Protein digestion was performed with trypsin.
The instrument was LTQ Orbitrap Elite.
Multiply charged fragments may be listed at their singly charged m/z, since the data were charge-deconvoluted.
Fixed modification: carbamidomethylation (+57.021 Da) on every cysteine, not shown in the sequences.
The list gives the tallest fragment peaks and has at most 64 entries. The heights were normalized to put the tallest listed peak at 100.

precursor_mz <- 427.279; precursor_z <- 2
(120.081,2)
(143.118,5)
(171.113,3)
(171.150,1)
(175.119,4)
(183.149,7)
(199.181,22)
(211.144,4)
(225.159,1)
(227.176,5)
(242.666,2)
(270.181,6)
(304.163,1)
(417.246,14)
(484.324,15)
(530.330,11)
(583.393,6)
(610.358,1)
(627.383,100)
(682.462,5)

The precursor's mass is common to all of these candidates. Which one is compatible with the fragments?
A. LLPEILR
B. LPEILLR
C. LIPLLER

Which one? C, LIPLLER.

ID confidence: confident
Ions assigned: {"y1": 175.119, "int. IP-CO": 183.149, "a2": 199.181, "int. IP": 211.144, "b2": 227.176, "y2": 304.163, "y3": 417.246, "y4": 530.330, "y5-NH3": 610.358, "y5": 627.383}